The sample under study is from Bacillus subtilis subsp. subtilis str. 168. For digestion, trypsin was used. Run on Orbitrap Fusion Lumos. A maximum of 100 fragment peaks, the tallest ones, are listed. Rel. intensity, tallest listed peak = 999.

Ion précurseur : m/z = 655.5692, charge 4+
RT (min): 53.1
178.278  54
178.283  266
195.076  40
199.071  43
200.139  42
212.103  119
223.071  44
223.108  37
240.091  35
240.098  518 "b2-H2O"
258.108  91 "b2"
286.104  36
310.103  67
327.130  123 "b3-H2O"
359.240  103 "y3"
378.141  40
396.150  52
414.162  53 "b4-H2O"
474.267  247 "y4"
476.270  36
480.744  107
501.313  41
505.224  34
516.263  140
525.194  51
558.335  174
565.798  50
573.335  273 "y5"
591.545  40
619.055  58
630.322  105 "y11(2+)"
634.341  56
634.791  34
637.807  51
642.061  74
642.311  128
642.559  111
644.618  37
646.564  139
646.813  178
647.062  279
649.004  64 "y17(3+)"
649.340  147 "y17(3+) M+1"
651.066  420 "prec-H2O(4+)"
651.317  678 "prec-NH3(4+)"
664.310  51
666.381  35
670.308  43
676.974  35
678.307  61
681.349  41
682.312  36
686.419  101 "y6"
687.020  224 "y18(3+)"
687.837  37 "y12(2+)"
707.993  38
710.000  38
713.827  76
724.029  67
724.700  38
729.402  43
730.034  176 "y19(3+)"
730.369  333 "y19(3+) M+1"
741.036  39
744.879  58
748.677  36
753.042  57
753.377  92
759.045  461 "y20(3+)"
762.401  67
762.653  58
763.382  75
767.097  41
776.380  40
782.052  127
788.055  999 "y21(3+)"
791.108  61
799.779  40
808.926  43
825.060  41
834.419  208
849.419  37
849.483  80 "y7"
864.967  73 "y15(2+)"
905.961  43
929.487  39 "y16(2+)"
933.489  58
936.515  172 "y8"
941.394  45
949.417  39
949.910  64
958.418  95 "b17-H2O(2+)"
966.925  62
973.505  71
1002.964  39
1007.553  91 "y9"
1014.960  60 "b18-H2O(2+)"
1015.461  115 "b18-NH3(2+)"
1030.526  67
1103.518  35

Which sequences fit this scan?
#1 EQSSENSEIKIDDHASYIVDLAR (prob. 99%)

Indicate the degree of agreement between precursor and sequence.
The m/z calculates to 655.5688, so the error is +0.6 ppm.